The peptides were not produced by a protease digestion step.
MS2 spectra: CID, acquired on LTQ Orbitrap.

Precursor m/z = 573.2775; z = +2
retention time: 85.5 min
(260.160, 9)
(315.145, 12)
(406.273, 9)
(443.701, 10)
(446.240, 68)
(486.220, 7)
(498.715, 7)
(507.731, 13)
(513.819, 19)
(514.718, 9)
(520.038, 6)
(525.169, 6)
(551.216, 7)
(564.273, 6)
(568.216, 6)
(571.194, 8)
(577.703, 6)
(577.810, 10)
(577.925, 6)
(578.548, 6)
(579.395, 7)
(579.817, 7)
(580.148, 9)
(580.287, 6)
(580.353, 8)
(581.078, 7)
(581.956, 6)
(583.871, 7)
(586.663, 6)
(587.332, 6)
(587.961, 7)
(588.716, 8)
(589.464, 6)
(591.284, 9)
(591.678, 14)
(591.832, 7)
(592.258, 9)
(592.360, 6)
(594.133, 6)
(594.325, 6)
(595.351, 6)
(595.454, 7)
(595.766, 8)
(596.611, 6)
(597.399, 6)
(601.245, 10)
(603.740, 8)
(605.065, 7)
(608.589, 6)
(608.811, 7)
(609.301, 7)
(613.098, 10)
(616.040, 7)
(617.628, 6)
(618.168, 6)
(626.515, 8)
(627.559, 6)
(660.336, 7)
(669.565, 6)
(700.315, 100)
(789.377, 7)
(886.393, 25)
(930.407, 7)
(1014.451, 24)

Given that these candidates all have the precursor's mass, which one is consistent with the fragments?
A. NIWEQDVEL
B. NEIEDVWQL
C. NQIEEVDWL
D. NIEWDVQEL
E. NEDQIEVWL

B, i.e. NEIEDVWQL.

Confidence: almost certain
Peak identities: y2 at 260.160, y3 at 446.240, b4 at 486.220, precursor-H2O²⁺ at 564.273, b5 at 601.245, y5 at 660.336, b6 at 700.315, y6 at 789.377, b7 at 886.393, b8 at 1014.451